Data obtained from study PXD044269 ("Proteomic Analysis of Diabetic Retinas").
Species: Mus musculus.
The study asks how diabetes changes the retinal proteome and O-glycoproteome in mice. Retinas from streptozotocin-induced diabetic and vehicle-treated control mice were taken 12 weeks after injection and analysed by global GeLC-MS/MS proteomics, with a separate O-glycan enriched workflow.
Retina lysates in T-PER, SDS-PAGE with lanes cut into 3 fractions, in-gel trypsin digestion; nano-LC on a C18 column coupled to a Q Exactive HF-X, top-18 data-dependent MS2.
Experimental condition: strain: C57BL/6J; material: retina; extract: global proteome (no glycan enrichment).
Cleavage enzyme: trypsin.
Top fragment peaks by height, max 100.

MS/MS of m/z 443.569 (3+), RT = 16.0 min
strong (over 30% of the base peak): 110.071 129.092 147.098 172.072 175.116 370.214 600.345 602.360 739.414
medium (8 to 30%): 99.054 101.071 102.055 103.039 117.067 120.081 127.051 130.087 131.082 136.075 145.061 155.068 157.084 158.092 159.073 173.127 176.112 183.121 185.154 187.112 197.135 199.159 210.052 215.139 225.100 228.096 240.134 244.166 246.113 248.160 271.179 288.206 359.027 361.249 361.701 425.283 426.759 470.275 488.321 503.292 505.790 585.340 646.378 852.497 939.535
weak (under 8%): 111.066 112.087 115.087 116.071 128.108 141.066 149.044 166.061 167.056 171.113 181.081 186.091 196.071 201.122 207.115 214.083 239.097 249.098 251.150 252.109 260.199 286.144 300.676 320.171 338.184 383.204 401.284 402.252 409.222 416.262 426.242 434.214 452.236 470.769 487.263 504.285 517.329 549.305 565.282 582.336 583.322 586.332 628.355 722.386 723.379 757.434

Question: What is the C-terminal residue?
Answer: Arginine, i.e. R.

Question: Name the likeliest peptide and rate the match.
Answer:
  GSSSASLHNSIIR 99%

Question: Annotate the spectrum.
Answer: 110.071 immonium H, 112.087 immonium R-NH3, 117.067 a2, 127.051 b2-H2O, 145.061 b2, 158.092 y1-NH3, 173.127 internal-SL-CO, 175.116 y1, 201.122 internal-SL, 214.083 b3-H2O, 251.150 internal-LH, 252.109 internal-HN, 271.179 y2-NH3, 288.206 y2, 320.171 internal-SLH-H2O, 338.184 internal-SLH, 361.701 y6-NH3^2+, 370.214 y6^2+, 401.284 y3, 409.222 internal-ASLH, 426.759 y7^2+, 470.275 y8^2+, 488.321 y4, 505.790 y9^2+, 549.305 y10^2+, 585.340 y5-NH3, 602.360 y5, 722.386 y6-NH3, 739.414 y6, 852.497 y7, 939.535 y8

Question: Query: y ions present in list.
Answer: y1, y2, y3, y4, y5, y6, y7, y8, y9 and y10.

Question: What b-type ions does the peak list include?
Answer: b2.

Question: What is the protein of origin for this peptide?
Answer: Sodium/potassium/calcium exchanger 1 (Slc24a1, Q91WD8), residues 623 to 635.

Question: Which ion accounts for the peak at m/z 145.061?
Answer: The peak at m/z 145.061 belongs to b2, i.e. the first 2 residues (GS), charge 1+.